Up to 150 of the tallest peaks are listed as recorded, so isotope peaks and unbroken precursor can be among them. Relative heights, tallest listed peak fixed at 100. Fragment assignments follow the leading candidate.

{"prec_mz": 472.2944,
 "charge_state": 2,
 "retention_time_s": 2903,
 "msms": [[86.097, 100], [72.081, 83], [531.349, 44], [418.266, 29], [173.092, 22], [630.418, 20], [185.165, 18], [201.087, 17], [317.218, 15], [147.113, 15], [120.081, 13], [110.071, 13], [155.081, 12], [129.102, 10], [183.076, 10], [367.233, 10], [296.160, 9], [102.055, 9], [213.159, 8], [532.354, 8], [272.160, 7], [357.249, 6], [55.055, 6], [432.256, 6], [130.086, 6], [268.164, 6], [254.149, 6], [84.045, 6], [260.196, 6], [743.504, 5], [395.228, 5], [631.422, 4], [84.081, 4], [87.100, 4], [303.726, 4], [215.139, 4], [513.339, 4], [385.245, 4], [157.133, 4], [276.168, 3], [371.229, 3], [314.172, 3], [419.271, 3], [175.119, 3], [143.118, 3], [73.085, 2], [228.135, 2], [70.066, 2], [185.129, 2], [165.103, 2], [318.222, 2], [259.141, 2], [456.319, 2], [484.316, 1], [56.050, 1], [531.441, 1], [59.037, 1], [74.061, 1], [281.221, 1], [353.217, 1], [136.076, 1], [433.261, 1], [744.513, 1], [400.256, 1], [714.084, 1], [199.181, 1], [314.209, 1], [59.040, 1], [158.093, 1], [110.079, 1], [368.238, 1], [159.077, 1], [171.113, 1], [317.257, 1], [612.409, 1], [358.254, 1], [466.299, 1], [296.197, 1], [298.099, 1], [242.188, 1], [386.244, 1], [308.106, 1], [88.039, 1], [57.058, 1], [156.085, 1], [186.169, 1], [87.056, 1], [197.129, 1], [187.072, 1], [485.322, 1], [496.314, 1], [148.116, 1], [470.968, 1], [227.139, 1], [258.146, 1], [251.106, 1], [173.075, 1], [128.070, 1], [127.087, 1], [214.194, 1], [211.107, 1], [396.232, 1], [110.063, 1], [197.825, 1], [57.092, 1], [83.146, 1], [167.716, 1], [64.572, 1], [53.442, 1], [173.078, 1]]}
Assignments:
imm. V	72.081
imm. V 13C	73.085
imm. T	74.061
imm. E-H2O	84.045
imm. K-NH3	84.081
imm. L/I	86.097
imm. L/I 13C	87.100
a(1)	102.055
y(1)-H2O	129.102
y(1)-NH3	130.086
internal GL-CO	143.118
y(1)	147.113
y(1) 13C	148.116
internal AL-CO	157.133
internal TG	159.077
internal GL	171.113
a(2)	173.092
b(2)-H2O	183.076
internal AL	185.129
internal LV-CO	185.165
internal LV-CO 13C	186.169
internal LT-H2O	197.129
b(2)	201.087
internal LV	213.159
internal LT	215.139
y(2)-H2O	242.188
internal LTG-H2O	254.149
y(2)	260.196
internal LTG	272.160
b(3)-H2O	296.160
internal VLT-H2O	296.197
b(3)	314.172
internal VLT	314.209
y(3)	317.218
y(3) 13C	318.222
internal VLTG	371.229
internal LTGL	385.245
b(4)-H2O	395.228
b(4)-H2O 13C	396.232
y(4)-H2O	400.256
y(4)	418.266
y(4) 13C	419.271
y(5)-H2O	513.339
y(5)	531.349
y(5) 13C	532.354
y(6)-H2O	612.409
y(6)	630.418
y(6) 13C	631.422
y(7)	743.504
y(7) 13C	744.513
Best hit: EALVLTGLK
Chance of being right: 0.99
Modifications: none
Molecular formula: C43H78N10O13
Calculated mass: 942.5750 Da
Backbone bonds with an ion: 7 of 8
Protein's organism: Fructobacillus tropaeoli
Neutral mass: 942.574 Da

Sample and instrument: The biological source of the sample is Fructobacillus tropaeoli. Sample details: strain: CRL 2034; material: cell-free extract; medium: MRSf; time: 24 h growth; extract: size-exclusion chromatography selenium peak fraction, trypsin digest. Digestion was done with trypsin. MS instrument: Q Exactive HF | fragmentation: HCD.